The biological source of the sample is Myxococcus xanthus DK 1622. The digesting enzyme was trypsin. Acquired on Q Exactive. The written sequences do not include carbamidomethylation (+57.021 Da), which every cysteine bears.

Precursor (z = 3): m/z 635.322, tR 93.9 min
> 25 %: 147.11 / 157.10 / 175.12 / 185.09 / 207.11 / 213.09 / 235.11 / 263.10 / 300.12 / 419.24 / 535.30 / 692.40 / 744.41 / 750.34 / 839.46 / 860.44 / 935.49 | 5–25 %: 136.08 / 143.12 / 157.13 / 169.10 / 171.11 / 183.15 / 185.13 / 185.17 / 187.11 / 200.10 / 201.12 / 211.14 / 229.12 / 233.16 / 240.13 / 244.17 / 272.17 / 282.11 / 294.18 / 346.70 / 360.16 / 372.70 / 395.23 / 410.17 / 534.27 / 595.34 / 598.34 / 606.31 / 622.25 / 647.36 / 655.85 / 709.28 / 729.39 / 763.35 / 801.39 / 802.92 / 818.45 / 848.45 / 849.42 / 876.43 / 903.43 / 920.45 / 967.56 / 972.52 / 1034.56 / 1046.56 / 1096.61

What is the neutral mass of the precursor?
1902.944 Da, which is the difference m/z − 1.00728 multiplied by 3.

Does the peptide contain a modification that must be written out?
No, none to report.

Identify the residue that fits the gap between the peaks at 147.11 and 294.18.
The residue mass of phenylalanine (F) is 147.07, which matches the gap of 147.07.

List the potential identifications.
SPDFFDVEKFPSITFK (confidence 99%)

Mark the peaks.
[(147.11, "y1"), (294.18, "y2"), (395.23, "y3"), (692.40, "y6"), (346.70, "y6^2"), (839.46, "y7"), (967.56, "y8"), (1096.61, "y9"), (598.34, "y10^2"), (655.85, "y11^2"), (729.39, "y12^2"), (802.92, "y13^2"), (860.44, "y14^2"), (606.31, "y15^3"), (185.09, "b2"), (300.12, "b3"), (709.28, "b6"), (282.11, "b3-H2O"), (157.10, "a2"), (360.16, "internal-PDF"), (410.17, "internal-DFF"), (622.25, "internal-PDFFD")]